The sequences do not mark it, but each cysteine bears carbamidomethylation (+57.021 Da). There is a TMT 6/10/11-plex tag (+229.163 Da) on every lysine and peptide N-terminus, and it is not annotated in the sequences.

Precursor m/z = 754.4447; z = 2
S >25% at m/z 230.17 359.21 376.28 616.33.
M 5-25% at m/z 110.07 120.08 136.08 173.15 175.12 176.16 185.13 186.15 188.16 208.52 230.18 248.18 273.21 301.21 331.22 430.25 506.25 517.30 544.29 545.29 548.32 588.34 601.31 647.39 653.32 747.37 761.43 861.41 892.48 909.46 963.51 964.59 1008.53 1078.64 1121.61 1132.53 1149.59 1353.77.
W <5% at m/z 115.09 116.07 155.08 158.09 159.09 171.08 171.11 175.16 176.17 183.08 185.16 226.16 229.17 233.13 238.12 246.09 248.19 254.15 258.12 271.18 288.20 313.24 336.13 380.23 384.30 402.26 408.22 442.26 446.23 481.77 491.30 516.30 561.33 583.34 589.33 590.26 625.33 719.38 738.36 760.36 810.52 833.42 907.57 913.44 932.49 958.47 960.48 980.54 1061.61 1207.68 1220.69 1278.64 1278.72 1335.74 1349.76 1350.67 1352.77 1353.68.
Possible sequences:
1. AENGPGPGVLVLR	0.99
Mods: only the fixed ones; Formula: C64[13C]4H115N18[15N]O19; Monoisotopic mass: 1506.8721 Da; Precursor mass error: +1.8 ppm; Bond coverage: 10 of 12; Source protein: Insulin-like growth factor 1 receptor (IGF1R, P08069); Species: Homo sapiens
Assignments: 175.12 [y1], 288.20 [y2], 810.52 [y8], 907.57 [y9], 964.59 [y10], 1078.64 [y11], 1207.68 [y12], 301.21 [b1], 430.25 [b2], 544.29 [b3], 601.31 [b4], 909.46 [b8], 1008.53 [b9], 1121.61 [b10], 1220.69 [b11], 158.09 [y1-NH3], 271.18 [y2-NH3], 1061.61 [y11-NH3], 738.36 [b6-NH3], 273.21 [a1], 402.26 [a2], 516.30 [a3], 980.54 [a9], 230.17 [tag ion]
Likely interfering peptide: EWAMNVGDK, charge 2, m/z 754.40; its peaks: 376.28 [y1], 491.30 [y2], 545.29 [b2], 548.32 [y3], 616.33 [b3], 647.39 [y4], 747.37 [b4], 761.43 [y5], 861.41 [b5], 892.48 [y6], 960.48 [b6], 963.51 [y7], 1132.53 [b8], 1149.59 [y8]

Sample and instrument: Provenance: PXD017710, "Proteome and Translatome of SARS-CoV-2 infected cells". The sample originates from Homo sapiens. The peptides result from digestion with trypsin. Measured on Q Exactive HF (HCD).